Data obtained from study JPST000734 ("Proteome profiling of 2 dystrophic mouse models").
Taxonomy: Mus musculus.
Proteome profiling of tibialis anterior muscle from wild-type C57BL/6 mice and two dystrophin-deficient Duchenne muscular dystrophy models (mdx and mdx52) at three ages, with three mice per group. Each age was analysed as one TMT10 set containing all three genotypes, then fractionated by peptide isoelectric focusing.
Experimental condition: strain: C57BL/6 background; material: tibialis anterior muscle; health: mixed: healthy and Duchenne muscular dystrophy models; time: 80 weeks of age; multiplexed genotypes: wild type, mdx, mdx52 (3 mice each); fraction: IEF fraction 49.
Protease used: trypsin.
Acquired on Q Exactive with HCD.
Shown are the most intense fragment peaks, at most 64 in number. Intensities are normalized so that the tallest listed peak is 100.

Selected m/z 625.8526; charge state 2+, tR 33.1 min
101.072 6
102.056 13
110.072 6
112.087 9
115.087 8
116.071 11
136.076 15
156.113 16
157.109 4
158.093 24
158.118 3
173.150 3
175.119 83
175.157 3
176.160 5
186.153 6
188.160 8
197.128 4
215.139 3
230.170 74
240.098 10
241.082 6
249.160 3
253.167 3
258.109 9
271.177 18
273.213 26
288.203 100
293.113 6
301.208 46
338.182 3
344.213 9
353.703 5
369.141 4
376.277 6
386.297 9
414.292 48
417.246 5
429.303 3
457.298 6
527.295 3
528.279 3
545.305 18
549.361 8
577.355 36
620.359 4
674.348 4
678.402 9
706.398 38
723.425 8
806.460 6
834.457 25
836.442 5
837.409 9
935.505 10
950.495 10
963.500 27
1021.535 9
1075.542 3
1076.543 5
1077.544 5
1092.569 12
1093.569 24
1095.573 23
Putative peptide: [TMT6plex]-ALYEQEIR 99%
Mods: a TMT 6/10/11-plex tag on the N-terminus
Theoretical neutral mass: 1249.6869 Da
Precursor mass error: +3.0 ppm
Matched intensity: 77%
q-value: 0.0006
From protein: Neurofilament light polypeptide (Nefl, P08551)
Protein positions: 137-144
Organism: Mus musculus
Precursor neutral mass: 1249.691 Da
Identified fragments: [(175.12, "y1"), (288.20, "y2"), (417.25, "y3"), (545.31, "y4"), (674.35, "y5"), (837.41, "y6"), (950.50, "y7"), (301.21, "b1"), (414.29, "b2"), (577.36, "b3"), (706.40, "b4"), (834.46, "b5"), (963.50, "b6"), (157.11, "y1-H2O"), (158.09, "y1-NH3"), (271.18, "y2-NH3"), (527.30, "y4-H2O"), (528.28, "y4-NH3"), (273.21, "a1"), (386.30, "a2"), (549.36, "a3"), (678.40, "a4"), (806.46, "a5"), (935.51, "a6"), (240.10, "internal EQ-H2O"), (258.11, "internal EQ"), (293.11, "internal YE"), (101.07, "imm(Q)"), (102.06, "imm(E)"), (112.09, "imm(R-NH3)"), (136.08, "imm(Y)"), (230.17, "intact tag")]